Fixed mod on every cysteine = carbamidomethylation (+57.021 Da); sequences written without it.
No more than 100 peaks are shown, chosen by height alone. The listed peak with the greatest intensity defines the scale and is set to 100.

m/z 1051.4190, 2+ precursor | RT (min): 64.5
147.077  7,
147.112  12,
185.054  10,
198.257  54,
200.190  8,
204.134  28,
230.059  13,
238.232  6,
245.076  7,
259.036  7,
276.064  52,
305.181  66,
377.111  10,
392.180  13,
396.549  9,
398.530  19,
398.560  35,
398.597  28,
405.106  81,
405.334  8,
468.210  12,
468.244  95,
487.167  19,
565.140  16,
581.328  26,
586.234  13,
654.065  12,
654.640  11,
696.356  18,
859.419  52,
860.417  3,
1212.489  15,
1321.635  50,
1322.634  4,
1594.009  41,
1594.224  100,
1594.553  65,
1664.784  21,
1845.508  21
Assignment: CDECSEGEYIYDIYTGK
Conf.: confident
Monoisotopic mass: 2100.8292 Da
Intensity explained: 50%
Bond coverage: 11 of 16
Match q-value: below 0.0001
Order taken from the database: C1-D2, S5-E6, G7-I10
Annotated peaks:
- 147.112: y1
- 204.134: y2
- 245.076: internal-DE
- 276.064: b2
- 305.181: y3
- 377.111: a3
- 392.180: internal-IYD
- 405.106: b3
- 468.244: y4
- 565.140: b4
- 581.328: y5
- 696.356: y6
- 859.419: y7
- 860.417: y7+i
- 1321.635: y11
- 1322.634: y11+i

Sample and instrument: The sample analysed here came from Schistosoma mansoni. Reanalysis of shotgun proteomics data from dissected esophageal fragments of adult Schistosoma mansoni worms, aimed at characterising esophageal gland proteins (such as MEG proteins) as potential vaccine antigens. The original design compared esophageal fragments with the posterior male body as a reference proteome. Recorded for this sample: material: esophageal fragment of adult worm; time: adult, 45 days after mouse infection. Enzyme: trypsin. Data acquired on Q Exactive HF.